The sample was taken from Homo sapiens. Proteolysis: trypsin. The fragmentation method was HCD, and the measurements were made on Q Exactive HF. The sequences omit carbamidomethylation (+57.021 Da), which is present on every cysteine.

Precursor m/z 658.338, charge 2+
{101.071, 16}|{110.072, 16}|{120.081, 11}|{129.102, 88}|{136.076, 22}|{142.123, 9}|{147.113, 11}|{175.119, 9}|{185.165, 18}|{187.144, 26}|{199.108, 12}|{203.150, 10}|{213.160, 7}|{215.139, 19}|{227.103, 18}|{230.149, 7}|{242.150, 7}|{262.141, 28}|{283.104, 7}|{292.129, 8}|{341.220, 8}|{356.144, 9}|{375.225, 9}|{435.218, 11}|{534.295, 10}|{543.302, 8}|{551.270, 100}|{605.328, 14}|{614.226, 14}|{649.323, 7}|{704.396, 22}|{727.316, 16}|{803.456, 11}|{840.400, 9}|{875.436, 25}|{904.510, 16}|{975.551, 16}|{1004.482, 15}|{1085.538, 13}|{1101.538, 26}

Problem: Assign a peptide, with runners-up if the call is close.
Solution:
#1 LTPEEEEILN[+0.9840]K	near certain, 99%

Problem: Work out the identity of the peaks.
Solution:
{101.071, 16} n/a|{110.072, 16} n/a|{120.081, 11} n/a|{129.102, 88} y1-18|{136.076, 22} n/a|{142.123, 9} n/a|{147.113, 11} y1|{175.119, 9} n/a|{185.165, 18} n/a|{187.144, 26} a2|{199.108, 12} n/a|{203.150, 10} n/a|{213.160, 7} n/a|{215.139, 19} b2|{227.103, 18} n/a|{230.149, 7} n/a|{242.150, 7} n/a|{262.141, 28} y2|{283.104, 7} n/a|{292.129, 8} n/a|{341.220, 8} n/a|{356.144, 9} int(PEE)|{375.225, 9} y3|{435.218, 11} n/a|{534.295, 10} n/a|{543.302, 8} n/a|{551.270, 100} y9^2+|{605.328, 14} n/a|{614.226, 14} n/a|{649.323, 7} n/a|{704.396, 22} n/a|{727.316, 16} int(PEEEEI)|{803.456, 11} n/a|{840.400, 9} n/a|{875.436, 25} y7|{904.510, 16} n/a|{975.551, 16} n/a|{1004.482, 15} y8|{1085.538, 13} n/a|{1101.538, 26} y9

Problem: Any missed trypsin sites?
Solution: No missed cleavages.

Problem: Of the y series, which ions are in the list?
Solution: y1, y2, y3, y7, y8 and y9.

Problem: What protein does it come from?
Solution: Small ribosomal subunit protein eS8 (RPS8, P62241), residues 129 to 139.

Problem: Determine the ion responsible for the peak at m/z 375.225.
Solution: m/z: 375.225 | Ion: y3 | Description: the last 3 residues (LNK), charge 1+